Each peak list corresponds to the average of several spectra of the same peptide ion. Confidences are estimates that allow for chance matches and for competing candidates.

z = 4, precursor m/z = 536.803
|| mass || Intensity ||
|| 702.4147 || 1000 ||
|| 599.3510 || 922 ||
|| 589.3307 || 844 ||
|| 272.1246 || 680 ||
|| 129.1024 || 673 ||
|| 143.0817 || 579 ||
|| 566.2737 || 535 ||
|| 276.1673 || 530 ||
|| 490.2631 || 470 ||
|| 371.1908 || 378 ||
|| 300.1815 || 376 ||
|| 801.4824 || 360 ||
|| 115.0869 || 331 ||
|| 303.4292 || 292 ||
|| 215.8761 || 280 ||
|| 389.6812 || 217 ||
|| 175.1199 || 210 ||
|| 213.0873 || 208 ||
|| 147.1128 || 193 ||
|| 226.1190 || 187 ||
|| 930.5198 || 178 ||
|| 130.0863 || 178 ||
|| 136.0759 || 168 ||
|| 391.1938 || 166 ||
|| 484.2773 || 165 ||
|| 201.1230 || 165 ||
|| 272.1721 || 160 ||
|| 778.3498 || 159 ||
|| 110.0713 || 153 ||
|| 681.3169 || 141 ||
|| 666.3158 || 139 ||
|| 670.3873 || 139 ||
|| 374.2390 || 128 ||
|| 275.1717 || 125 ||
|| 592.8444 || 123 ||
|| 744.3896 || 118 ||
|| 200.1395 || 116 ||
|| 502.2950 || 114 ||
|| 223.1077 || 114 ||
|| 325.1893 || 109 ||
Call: KAPVKAM(+15.99)FILSAGGSAPQVAGK
Certainty: 90%
Alternatives: none found
Calculated mass: 2143.1823 Da
Order not shown by the fragments: K1-A2, P3-S15, A20-G21
Peaks accounted for: 147.1128 -> y1, 275.1717 -> y3, 374.2390 -> y4, 502.2950 -> y5, 599.3510 -> y6, 300.1815 -> y6++, 670.3873 -> y7, 200.1395 -> b2, 129.1024 -> y1-H2O, 130.0863 -> y1-NH3, 592.8444 -> b11-H2O++

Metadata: Origin (species): Escherichia coli. Which fragmentation method? HCD.